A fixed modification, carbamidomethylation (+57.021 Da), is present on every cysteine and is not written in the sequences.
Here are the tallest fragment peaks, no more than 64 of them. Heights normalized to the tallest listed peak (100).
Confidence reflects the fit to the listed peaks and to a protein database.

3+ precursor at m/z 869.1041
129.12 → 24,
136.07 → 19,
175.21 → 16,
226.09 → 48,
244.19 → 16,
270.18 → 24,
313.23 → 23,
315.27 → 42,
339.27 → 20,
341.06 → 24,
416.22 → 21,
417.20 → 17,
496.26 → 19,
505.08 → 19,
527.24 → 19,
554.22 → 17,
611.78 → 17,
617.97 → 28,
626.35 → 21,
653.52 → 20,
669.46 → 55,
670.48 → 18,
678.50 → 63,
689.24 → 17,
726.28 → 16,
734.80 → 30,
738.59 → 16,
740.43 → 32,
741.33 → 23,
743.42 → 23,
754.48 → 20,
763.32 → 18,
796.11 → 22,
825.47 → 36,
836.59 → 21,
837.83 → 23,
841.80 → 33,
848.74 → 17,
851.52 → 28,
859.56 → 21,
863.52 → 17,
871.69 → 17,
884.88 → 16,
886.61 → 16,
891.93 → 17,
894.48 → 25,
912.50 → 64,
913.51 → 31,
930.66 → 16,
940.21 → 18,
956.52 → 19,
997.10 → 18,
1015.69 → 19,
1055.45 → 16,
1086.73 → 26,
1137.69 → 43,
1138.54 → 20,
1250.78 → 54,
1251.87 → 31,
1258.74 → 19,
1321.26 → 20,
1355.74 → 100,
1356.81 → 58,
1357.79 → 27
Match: HSQGSSLGASPQLPGDAFQAGPVTPAK
Confidence: 99%
PTMs: none | Molecular formula: C113H177N33O38 | Calculated mass: 2604.2932 Da | Cleavages seen: 12 of 26 | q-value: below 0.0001 | Precursor neutral mass: 2604.290 Da | Residues the ladder does not order: H1-S5, S6-G8, P11-Q12, G15-A17, F18-Q19, G21-V23, P25-K27
Assignments: y3 315.27, y4 416.22, y7 669.46, y8 740.43, y10 1015.69, y13 1258.74, y14 1355.74, y14^2+ 678.50, y15^2+ 734.80, y22^2+ 1055.45, b8 754.48, b9 825.47, b10 912.50, b12 1137.69, b13 1250.78, b17^2+ 796.11, y1-H2O 129.12, y9-NH3 851.52, b10-H2O 894.48, y11 or b23-H2O^2+ 1086.73, precursor-H2O^3+ 863.52, y7 isotope 670.48, b10 isotope 913.51, b12 isotope 1138.54, b13 isotope 1251.87, y14 isotope 1356.81

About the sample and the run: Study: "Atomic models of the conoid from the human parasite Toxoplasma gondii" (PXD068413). The sample under study is from Toxoplasma gondii. Proteins were proteolysed with trypsin. Mass spectrometer used: Orbitrap Eclipse. Fragment tolerance: 0.5 m/z.